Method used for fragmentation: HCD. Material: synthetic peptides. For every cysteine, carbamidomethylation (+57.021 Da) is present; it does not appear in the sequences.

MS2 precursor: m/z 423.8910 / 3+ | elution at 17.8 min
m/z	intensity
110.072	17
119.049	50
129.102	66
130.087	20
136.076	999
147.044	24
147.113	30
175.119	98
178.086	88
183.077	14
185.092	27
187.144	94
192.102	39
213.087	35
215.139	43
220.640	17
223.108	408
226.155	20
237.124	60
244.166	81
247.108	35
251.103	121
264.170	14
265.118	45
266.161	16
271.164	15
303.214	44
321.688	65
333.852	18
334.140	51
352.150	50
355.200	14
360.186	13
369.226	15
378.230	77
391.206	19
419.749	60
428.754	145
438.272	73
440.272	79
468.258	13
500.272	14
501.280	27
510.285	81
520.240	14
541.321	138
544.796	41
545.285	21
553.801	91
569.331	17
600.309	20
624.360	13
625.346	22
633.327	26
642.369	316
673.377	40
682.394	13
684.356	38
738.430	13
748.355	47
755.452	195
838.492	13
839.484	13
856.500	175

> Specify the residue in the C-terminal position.
Residue: arginine (R).

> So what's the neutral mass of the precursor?
That works out to 1268.651 Da: (m/z − 1.00728) × 3.

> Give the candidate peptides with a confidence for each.
  YSYTLTTHKR [confident]

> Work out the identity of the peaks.
Imm-Y = 136.076 | a2 = 223.108 | y5 = 642.369 | y6 = 755.452 | y7 = 856.500 | y7²⁺ = 428.754 | y4 = 541.321 | b2 = 251.103 | y1 = 175.119 | internal TL-CO = 187.144 | y9²⁺ = 553.801 | y8²⁺ = 510.285 | y3 = 440.272 | y6²⁺ = 378.230 | y5²⁺ = 321.688 | internal YT-CO = 237.124 | y7-H2O²⁺ = 419.749 | internal SYT-H2O = 334.140 | internal SYT = 352.150 | internal YT = 265.118 | y2 = 303.214 | internal TL = 215.139 | y9-H2O²⁺ = 544.796 | internal YT-H2O = 247.108 | y8-H2O²⁺ = 501.280 | y5-NH3 = 625.346 | y9-NH3²⁺ = 545.285 | y3²⁺ = 220.640 | Imm-H = 110.072 | internal HK = 266.161 | y6-H2O²⁺ = 369.226 | y4²⁺ = 271.164 | y6-NH3 = 738.430 | y5-H2O = 624.360 | internal TTHK = 468.258 | y7-H2O = 838.492

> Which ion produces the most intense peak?
The ion observed at m/z 136.076 is Imm-Y. It represents the immonium ion of tyrosine.

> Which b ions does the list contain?
b2.

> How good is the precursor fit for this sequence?
The computed m/z is 423.8911; the error is therefore -0.1 ppm.